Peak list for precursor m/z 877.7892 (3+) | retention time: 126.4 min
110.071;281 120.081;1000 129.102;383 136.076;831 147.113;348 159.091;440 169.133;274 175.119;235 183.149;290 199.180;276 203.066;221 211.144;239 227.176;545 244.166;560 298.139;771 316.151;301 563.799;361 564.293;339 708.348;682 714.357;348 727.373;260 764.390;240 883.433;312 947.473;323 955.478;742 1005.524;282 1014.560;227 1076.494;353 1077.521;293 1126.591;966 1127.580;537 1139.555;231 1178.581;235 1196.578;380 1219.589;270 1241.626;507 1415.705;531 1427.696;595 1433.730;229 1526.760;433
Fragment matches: [(110.071, "immonium H"), (129.102, "y1-H2O+"), (136.076, "immonium Y"), (147.113, "y1+"), (159.091, "immonium W"), (183.149, "internal-IP-CO"), (199.180, "internal-IL-CO"), (203.066, "b2+"), (211.144, "internal-IP"), (227.176, "internal-IL"), (244.166, "y2+"), (298.139, "b3-H2O+"), (316.151, "b3+"), (563.799, "y10++"), (714.357, "y12++"), (1126.591, "y10+"), (1241.626, "y11+"), (1427.696, "y12+"), (1526.760, "y13+")]
Possible identities: {"DSLYTEGILIVWDPSVYHADIPK": 0.90}
PTMs: none
Backbone bonds with an ion: 8 of 22
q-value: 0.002
Organism: Rattus norvegicus
Residues the ladder does not order: D1-S2, Y4-I10, P14-I21

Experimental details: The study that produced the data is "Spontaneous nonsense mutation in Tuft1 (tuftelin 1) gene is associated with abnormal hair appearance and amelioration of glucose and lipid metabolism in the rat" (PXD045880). The analysed material came from Rattus norvegicus. Liver powder solubilised in 1% SDS, reduced with TCEP, alkylated with MMTS, SP4 cleanup, Lys-C/trypsin digestion, C18 desalting; 50 cm C18 nanoLC, 120 min gradient, Orbitrap Exploris 480 DDA with FAIMS (-40/-60 V). The peptides come from proteins digested with trypsin. The spectra come from Orbitrap Exploris 480, and fragmentation was by HCD.